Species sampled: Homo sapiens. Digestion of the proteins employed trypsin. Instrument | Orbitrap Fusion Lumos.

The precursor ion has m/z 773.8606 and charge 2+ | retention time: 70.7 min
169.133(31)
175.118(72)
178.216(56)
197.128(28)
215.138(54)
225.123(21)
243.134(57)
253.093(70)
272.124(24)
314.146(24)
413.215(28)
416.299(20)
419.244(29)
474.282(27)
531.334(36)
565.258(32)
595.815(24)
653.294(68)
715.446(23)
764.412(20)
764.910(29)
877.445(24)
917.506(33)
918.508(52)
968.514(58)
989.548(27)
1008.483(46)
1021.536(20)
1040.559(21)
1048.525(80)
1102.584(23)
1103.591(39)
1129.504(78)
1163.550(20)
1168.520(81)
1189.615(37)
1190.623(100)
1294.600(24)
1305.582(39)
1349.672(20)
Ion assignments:
175.118  y1
225.123  b2-NH3
419.244  y3
653.294  y10^2+
877.445  y7
1008.483  y8
1168.520  y9
1305.582  y10
Sequence: LQHC[Carbamidomethyl]MELTDLMR (0.99)
Modifications: carbamidomethylation on C4
Chemical formula: C63H107N19O20S3
Calculated mass: 1545.7102 Da
Precursor mass error: -2.3 ppm
Backbone bonds with an ion: 6 of 11
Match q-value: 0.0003